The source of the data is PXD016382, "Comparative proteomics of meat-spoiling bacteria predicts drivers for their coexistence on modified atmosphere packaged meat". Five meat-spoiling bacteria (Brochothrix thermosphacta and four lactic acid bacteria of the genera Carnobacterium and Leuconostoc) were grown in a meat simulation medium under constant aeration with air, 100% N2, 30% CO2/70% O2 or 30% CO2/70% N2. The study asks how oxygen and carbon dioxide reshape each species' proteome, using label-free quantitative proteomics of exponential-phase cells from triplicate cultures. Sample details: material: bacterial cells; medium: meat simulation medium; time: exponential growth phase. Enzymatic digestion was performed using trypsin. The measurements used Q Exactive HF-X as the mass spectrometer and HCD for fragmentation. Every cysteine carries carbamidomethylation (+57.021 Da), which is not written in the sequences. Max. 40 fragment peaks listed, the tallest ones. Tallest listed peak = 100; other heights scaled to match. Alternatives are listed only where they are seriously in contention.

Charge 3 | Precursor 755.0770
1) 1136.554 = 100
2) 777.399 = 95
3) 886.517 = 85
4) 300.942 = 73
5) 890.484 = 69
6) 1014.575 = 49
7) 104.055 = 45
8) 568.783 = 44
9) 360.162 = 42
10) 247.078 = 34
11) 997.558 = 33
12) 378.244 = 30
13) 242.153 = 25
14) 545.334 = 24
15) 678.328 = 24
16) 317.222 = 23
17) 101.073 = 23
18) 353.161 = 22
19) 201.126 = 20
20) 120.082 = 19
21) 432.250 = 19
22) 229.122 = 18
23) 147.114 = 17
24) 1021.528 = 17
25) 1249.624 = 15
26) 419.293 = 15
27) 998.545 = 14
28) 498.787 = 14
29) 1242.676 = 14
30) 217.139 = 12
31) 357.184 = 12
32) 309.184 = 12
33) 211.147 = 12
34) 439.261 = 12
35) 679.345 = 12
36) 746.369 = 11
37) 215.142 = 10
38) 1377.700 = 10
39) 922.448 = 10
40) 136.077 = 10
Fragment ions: 147.11 -> y1 +K, 317.22 -> y3 +GL, 432.25 -> y4 +D, 545.33 -> y5 +L, 378.24 -> y7++ +PL, 886.52 -> y8 +M, 1014.58 -> y9 +Q, 353.16 -> b3 +SQH, 678.33 -> b6 +PDL, 777.40 -> b7 +V, 890.48 -> b8 +I, 1021.53 -> b9 +M, 1136.55 -> b10 +D, 568.78 -> b10++, 1377.70 -> b12 +IQ, 997.56 -> y9-NH3, 498.79 -> y9-H2O++, 201.13 -> int. DL-CO, 211.15 -> int. PL, 229.12 -> int. DL, 242.15 -> int. IQ, 247.08 -> int. MD, 357.18 -> int. DIQ, 360.16 -> int. IMD, 439.26 -> int. PLLD, 101.07 -> imm. Q, 104.06 -> imm. M
Peptide call: SQHPDLVIMDIQMPLLDGLK
Certainty: firm, 99%
Mods: none | Error: +15.0 ppm | Bond coverage: 13 of 19 | Organism: Carnobacterium maltaromaticum | Residues whose order the peaks leave open: S1-H3, P4-L6, P14-L15, G18-L19